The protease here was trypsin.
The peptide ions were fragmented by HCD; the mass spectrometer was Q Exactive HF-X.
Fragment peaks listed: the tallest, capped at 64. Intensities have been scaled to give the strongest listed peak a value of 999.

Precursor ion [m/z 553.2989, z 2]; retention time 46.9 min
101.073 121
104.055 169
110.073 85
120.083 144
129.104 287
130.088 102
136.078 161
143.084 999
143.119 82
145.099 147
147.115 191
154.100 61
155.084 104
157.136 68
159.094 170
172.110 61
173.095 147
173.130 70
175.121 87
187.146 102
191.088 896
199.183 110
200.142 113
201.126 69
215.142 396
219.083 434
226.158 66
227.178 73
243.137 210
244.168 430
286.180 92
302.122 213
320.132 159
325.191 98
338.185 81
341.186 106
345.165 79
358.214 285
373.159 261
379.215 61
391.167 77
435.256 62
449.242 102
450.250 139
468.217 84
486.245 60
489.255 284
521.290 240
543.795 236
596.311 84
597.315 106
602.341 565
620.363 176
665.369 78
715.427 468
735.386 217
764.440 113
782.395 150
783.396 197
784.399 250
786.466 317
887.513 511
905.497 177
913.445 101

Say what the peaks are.
104.055 -> imm(M) | 129.104 -> y(1)-H2O | 130.088 -> y(1)-NH3 | 145.099 -> TA-CO internal | 147.115 -> y(1) | 155.084 -> TA-H2O internal | 173.095 -> TA internal | 191.088 -> a(2) | 199.183 -> IL-CO internal | 219.083 -> b(2) | 226.158 -> y(2)-H2O | 227.178 -> IL internal | 244.168 -> y(2) | 286.180 -> TAI internal | 302.122 -> b(3)-H2O | 320.132 -> b(3) | 341.186 -> y(3)-NH3 | 358.214 -> y(3) | 373.159 -> b(4)-H2O | 391.167 -> b(4) | 435.256 -> y(8)-H2O++ | 486.245 -> b(5)-H2O | 489.255 -> y(4) | 602.341 -> y(5) | 715.427 -> y(6) | 786.466 -> y(7) | 887.513 -> y(8)

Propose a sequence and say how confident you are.
SMTAILMNPK
Certainty: very high
Not ruled out: nothing close

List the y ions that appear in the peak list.
y1, y2, y3, y4, y5, y6, y7 and y8.